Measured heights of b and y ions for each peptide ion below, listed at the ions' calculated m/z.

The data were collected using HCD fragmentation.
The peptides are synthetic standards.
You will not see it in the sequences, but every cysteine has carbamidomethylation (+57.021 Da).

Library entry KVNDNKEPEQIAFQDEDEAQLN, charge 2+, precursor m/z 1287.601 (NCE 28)
133.061 8 y1
228.171 4 b2
246.145 17 y2
342.214 10 b3
374.203 22 y3
445.241 8 y4
457.241 86 b4
571.283 10 b5
574.283 12 y5
683.852 5 b12^2
689.310 5 y6
699.378 43 b6
818.353 10 y7
821.415 5 b14^2
828.421 99 b7
878.929 12 b15^2
925.474 5 b8
933.380 5 y8
943.450 17 b16^2
1000.963 38 b17^2
1054.516 20 b9
1061.438 16 y9
1065.485 32 b18^2
1101.003 55 b19^2
1165.033 100 b20^2
1182.575 20 b10
1208.507 8 y10
1221.575 89 b21^2
1295.659 46 b11
1366.696 22 b12
1513.765 9 b13

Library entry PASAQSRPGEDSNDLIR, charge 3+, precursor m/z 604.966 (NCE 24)
169.097 24 b2
175.119 6 y1
256.129 6 b3
288.203 4 y2
349.683 4 b7^2
401.287 3 y3
491.241 3 b10^2
548.755 4 b11^2
558.270 4 y10^2
679.837 13 y12^2
743.866 22 y13^2
779.384 15 y14^2
822.900 100 y15^2
858.419 48 y16^2

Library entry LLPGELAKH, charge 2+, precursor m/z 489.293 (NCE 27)
156.077 9 y1
227.175 9 b2
284.172 1 y2
299.171 1 y5^2
327.682 1 y6^2
355.209 1 y3
376.208 100 y7^2
432.751 3 y8^2
597.336 3 y5
623.376 1 b6
654.357 4 y6
694.413 1 b7
751.410 34 y7
822.508 1 b8
864.494 1 y8

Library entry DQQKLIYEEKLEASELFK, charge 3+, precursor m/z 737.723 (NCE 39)
147.113 100 y1
204.136 3 y3^2
244.093 62 b2
294.181 67 y2
372.151 19 b3
407.265 22 y3
500.246 11 b4
532.803 7 y9^2
536.308 7 y4
597.324 5 y10^2
613.330 44 b5
623.340 21 y5
694.377 22 y6
726.414 18 b6
823.420 31 y7
889.478 11 b7
936.504 25 y8
1064.599 7 y9
1147.563 5 b9

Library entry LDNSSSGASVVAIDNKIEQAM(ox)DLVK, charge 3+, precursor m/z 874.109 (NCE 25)
147.113 17 y1
229.118 100 b2
246.181 10 y2
343.161 64 b3
359.265 17 y3
430.193 56 b4
474.292 5 y4
517.225 22 b5
595.826 3 y10^2
604.257 10 b6
621.328 5 y5
652.848 11 y11^2
661.279 7 b7
692.365 9 y6
710.361 24 y12^2
732.316 8 b8
766.903 12 y13^2
802.422 34 y14^2
820.423 16 y7
851.956 43 y15^2
901.490 16 y16^2
945.006 49 y17^2
949.466 21 y8
980.525 18 y18^2
1000.500 5 b20^2
1009.035 55 y19^2
1017.485 9 b11
1052.551 68 y20^2
1062.550 18 y9
1088.522 12 b12
1096.067 57 y21^2
1254.118 5 y24^2
1304.688 7 y11
1419.715 8 y12

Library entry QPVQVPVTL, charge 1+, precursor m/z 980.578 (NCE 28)
226.119 3 b2
233.150 9 y2
325.187 36 b3
429.271 75 y4
453.246 31 b4
528.339 12 y5
552.314 100 b5
649.367 2 b6
656.398 5 y6
748.435 6 b7
849.483 7 b8
852.519 2 y8

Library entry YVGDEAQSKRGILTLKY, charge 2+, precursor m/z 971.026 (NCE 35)
263.139 70 b2
310.176 95 y2
435.187 23 b4
753.936 16 y13^2
759.899 24 b14^2
839.960 22 y15^2
880.489 100 b16^2
889.494 26 y16^2
1091.693 21 y9
1178.726 26 y10
1306.784 21 y11
1377.821 18 y12
1417.743 19 b13
1678.912 29 y15

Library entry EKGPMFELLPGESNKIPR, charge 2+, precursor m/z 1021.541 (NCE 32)
175.119 2 y1
258.145 2 b2
272.172 17 y2
315.166 3 b3
385.256 4 y3
412.219 1 b4
499.275 1 y9^2
513.351 2 y4
543.260 2 b5
627.394 1 y5
676.880 1 y12^2
690.328 4 b6
714.426 8 y6
750.414 1 y13^2
819.371 3 b7
843.468 1 y7
864.461 4 y15^2
892.972 9 y16^2
900.490 5 y8
932.455 5 b8
957.019 4 y17^2
997.543 100 y9
1045.539 9 b9
1110.627 22 y10
1223.711 16 y11
1352.753 11 y12
1499.822 6 y13
1630.862 1 y14
1727.915 1 y15
1770.909 1 b16
1784.936 1 y16

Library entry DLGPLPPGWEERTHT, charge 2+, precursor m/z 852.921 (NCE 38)
120.066 1 y1
229.118 16 b2
257.124 9 y2
286.140 19 b3
358.172 4 y3
383.193 47 b4
479.723 3 y7^2
496.277 8 b5
508.233 7 y8^2
514.273 13 y4
556.760 60 y9^2
593.329 1 b6
605.286 100 y10^2
643.316 21 y5
710.354 2 y12^2
772.358 12 y6
958.438 10 y7
1015.459 34 y8
1062.526 6 b10
1112.512 66 y9
1191.568 12 b11
1209.565 88 y10
1322.649 4 y11
1419.702 1 y12

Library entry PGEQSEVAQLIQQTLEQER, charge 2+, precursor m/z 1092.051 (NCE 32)
155.081 18 b2
175.119 26 y1
284.124 55 b3
304.162 11 y2
412.183 80 b4
432.220 34 y3
499.215 21 b5
561.263 29 y4
628.257 53 b6
674.347 25 y5
727.326 52 b7
775.394 33 y6
798.363 31 b8
903.453 39 y7
926.421 30 b9
1031.512 93 y8
1039.505 29 b10
1144.596 72 y9
1152.589 14 b11
1257.680 57 y10
1280.648 4 b12
1385.738 50 y11
1456.775 100 y12
1555.844 36 y13
1684.886 11 y14
1771.918 17 y15

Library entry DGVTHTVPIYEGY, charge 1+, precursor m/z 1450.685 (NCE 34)
182.081 2 y1
272.124 5 b3
368.145 1 y3
373.172 7 b4
510.231 42 b5
531.209 7 y4
611.278 100 b6
710.347 33 b7
741.345 18 y6
807.400 5 b8
840.414 5 y7
920.484 5 b9
1078.520 1 y9
1083.547 2 b10
1179.568 1 y10
1212.589 2 b11